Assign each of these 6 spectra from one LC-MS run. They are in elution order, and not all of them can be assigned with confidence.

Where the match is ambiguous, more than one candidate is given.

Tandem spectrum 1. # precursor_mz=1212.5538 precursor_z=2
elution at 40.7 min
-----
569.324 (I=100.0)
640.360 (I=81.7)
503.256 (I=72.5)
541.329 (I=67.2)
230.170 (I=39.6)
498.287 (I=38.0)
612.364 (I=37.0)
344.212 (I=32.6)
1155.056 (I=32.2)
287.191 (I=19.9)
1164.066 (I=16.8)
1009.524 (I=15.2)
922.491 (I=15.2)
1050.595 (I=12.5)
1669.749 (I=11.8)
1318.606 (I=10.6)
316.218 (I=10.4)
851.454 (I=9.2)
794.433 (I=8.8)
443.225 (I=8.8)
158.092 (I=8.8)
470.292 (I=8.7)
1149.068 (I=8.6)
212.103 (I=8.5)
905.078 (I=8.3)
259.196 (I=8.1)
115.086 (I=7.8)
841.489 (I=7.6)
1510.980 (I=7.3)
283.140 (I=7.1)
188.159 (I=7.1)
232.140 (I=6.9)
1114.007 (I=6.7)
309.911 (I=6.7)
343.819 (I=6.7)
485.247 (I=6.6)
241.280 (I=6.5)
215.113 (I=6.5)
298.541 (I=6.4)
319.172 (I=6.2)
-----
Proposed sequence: [TMT6plex]-GGPGAAPGGASPASSSSAASS[Phospho]PSSGR
Confidence: toss-up, 60%
Other contenders: [TMT6plex]-GGPGAAPGGASPAS[Phospho]SSSAASSPSSGR (long shot, 5%); [TMT6plex]-GGPGAAPGGASPASS[Phospho]SSAASSPSSGR (long shot, 5%); [TMT6plex]-GGPGAAPGGASPASSSS[Phospho]AASSPSSGR (long shot, 5%)
Neutral mass: 2423.093 Da
Annotation, assuming the first: y1-NH3 (158.092); internal GPG (212.103); y2-NH3 (215.113); whole tag (230.170); y2 (232.140); a1 (259.196); internal GPGA (283.140); b1 (287.191); a2 (316.218); y3 (319.172); b2 (344.212); a4 (470.292); y5-H2O (485.247); b4 (498.287); y5 (503.256); a5 (541.329); b5 (569.324); a6 (612.364); b6 (640.360); b8 (794.433); b9 (851.454); b10 (922.491); b11 (1009.524)

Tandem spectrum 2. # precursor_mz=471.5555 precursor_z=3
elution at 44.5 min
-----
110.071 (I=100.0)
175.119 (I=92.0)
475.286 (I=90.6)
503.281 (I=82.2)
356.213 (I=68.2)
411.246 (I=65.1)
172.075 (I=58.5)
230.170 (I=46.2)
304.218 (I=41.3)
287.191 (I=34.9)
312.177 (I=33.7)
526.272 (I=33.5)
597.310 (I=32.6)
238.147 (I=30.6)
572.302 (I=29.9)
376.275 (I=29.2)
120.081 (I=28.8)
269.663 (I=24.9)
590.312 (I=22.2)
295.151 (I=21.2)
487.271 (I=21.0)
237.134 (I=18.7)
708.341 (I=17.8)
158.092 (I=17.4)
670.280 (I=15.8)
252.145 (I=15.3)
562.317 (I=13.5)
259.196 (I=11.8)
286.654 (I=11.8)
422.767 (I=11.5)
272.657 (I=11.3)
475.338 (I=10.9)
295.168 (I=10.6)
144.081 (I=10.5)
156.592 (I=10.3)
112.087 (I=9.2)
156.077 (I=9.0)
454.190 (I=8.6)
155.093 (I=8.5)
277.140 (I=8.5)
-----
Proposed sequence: [TMT6plex]-GS[Phospho]FSQADVHR
Confidence: near certain, 99%
Modified residues: a TMT 6/10/11-plex tag on the N-terminus and phosphorylation on S2 | Neutral mass: 1411.645 Da | Order not fixed by the main ion series: F3-Q5
Annotation: immonium H (110.071); immonium R-NH3 (112.087); immonium F (120.081); y2(2+) (156.592); y1-NH3 (158.092); y1 (175.119); whole tag (230.170); internal VH (237.134); a1 (259.196); b1 (287.191); y2-NH3 (295.151); y2 (312.177); b2-H3PO4 (356.213); y3 (411.246); b2 (454.190); b3-H3PO4 (503.281); y4 (526.272); b4-H3PO4 (590.312); y5 (597.310); b4-H2O (670.280); y6-NH3 (708.341)

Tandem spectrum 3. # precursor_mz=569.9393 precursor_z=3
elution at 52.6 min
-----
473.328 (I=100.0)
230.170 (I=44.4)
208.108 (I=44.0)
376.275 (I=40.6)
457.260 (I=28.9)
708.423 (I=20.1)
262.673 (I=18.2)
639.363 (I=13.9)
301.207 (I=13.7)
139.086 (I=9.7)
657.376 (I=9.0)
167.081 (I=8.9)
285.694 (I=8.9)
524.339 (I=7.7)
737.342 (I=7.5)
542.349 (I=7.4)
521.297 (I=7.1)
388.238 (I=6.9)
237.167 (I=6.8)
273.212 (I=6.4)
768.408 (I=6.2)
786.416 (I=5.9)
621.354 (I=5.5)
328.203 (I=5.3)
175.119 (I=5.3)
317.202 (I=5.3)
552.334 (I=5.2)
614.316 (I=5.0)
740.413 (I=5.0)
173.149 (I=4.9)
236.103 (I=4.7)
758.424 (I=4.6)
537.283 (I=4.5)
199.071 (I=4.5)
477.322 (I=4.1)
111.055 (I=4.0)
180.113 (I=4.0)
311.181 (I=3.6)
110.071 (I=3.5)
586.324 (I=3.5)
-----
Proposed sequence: [TMT6plex]-ASS[Phospho]LSESS[Phospho]PPK[TMT6plex]
Confidence: toss-up, 55%
Other contenders: [TMT6plex]-ASS[Phospho]LSES[Phospho]SPPK[TMT6plex] (long shot, 20%); [TMT6plex]-ASSLS[Phospho]ESS[Phospho]PPK[TMT6plex] (long shot, 10%)
Neutral mass: 1706.796 Da
Annotation, assuming the first: whole tag (230.170); y2(2+) (237.167); a1 (273.212); y3(2+) (285.694); b1 (301.207); y1 (376.275); b2 (388.238); b3-H3PO4 (457.260); y2 (473.328); precursor-H3PO4(3+) (537.283); b5-H3PO4 (657.376); b5-H2O (737.342); b6-H3PO4 (786.416)

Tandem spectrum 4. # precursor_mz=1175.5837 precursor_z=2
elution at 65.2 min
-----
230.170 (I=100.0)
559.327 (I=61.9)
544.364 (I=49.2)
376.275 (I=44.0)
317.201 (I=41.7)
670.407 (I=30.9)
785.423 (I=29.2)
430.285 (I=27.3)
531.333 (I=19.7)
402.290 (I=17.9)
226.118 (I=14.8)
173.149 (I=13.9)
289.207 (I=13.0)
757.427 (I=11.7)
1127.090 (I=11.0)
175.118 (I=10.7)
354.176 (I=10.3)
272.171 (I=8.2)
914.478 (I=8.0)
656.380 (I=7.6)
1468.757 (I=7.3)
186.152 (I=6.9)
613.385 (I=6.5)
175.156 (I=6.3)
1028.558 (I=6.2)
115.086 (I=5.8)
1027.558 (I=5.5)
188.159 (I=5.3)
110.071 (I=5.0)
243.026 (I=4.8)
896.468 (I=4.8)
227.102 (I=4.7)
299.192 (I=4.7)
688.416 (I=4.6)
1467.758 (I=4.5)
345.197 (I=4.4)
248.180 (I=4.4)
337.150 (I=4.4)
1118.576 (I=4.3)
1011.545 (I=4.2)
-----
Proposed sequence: [TMT6plex]-SLEPEPQQSLEDGS[Phospho]PAK[TMT6plex]
Confidence: near certain, 99%
Modified residues: a TMT 6/10/11-plex tag on the N-terminus, phosphorylation on S14 and a TMT 6/10/11-plex tag on K17 | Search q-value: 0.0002 | Neutral mass: 2349.153 Da | Order not fixed by the main ion series: P6-E11, D12-S14, P15-A16
Annotation: internal PQ (226.118); internal EP (227.102); whole tag (230.170); a1 (289.207); b1 (317.201); internal PQQ (354.176); y1 (376.275); a2 (402.290); b2 (430.285); a3 (531.333); y3 (544.364); b3 (559.327); y4-H3PO4 (613.385); b4 (656.380); y5-H3PO4 (670.407); a5 (757.427); b5 (785.423); y7-H3PO4 (914.478); y8-H3PO4 (1027.558); y8-H3PO4 isotope (1028.558); b11 (1467.758); b11 isotope (1468.757)

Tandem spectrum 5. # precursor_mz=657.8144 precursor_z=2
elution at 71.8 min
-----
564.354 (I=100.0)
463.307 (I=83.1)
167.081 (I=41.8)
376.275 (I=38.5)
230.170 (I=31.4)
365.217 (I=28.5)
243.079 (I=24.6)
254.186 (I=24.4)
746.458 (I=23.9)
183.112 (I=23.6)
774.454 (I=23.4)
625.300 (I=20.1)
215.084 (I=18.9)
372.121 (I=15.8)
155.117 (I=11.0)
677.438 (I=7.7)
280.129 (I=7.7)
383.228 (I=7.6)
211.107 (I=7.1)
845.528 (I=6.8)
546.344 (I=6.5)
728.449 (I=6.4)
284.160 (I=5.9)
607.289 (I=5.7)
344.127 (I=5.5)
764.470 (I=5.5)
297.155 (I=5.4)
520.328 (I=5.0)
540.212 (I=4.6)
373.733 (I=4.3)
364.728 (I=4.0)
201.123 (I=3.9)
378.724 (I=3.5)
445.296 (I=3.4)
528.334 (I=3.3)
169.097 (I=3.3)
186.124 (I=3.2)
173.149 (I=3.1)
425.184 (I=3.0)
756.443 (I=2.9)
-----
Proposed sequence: [Acetyl]-MSVDPLS[Phospho]SK[TMT6plex]
Confidence: toss-up, 45%
Other contenders: [Acetyl]-MS[Phospho]VDPLSSK[TMT6plex] (toss-up, 40%)
Neutral mass: 1313.614 Da
Annotation, assuming the first: whole tag (230.170); b2-H2O (243.079); y1 (376.275); y2-H2O (445.296); y2 (463.307)

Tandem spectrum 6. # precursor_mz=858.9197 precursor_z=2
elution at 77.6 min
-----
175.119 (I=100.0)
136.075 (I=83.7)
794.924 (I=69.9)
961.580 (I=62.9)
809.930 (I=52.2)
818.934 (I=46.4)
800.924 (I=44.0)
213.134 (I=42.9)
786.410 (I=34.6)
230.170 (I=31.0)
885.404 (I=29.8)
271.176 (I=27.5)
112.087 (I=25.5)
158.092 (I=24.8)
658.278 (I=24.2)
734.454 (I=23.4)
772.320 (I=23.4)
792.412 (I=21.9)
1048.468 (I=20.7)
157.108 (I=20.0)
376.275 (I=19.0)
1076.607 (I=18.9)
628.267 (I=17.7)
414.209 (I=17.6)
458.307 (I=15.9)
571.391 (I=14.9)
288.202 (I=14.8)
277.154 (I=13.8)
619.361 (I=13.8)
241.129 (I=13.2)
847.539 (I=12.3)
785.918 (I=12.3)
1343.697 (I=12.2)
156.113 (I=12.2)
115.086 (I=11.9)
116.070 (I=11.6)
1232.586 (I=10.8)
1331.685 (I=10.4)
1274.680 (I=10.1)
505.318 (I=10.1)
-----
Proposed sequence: [TMT6plex]-K[TMT6plex]M[Oxidation]LT[Phospho]Y[Phospho]DRR
Confidence: very likely, 90%
Modified residues: a TMT 6/10/11-plex tag on the N-terminus, a TMT 6/10/11-plex tag on K1, oxidation on M2, phosphorylation on T4 and phosphorylation on Y5 | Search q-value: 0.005 | Neutral mass: 1715.825 Da | Order not fixed by the main ion series: K1-M2, T4-R7
Annotation: immonium R-NH3 (112.087); immonium Y (136.075); y1-H2O (157.108); y1-NH3 (158.092); y1 (175.119); whole tag (230.170); b2 (734.454); y5-H3PO4 (772.320); precursor-H3PO4(2+) (809.930); b3 (847.539); y6-H3PO4 (885.404)

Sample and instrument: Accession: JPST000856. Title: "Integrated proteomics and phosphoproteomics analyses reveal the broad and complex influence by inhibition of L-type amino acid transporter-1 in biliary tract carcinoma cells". This one is from Homo sapiens. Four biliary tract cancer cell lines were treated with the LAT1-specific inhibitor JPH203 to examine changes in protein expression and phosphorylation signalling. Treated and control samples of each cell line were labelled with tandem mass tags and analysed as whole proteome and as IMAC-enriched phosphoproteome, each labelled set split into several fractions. Sample conditions: strain: HuCCT1; material: biliary tract cancer cells; extract: IMAC phosphopeptide enrichment. Digestion of the proteins employed trypsin. The data come from Q Exactive.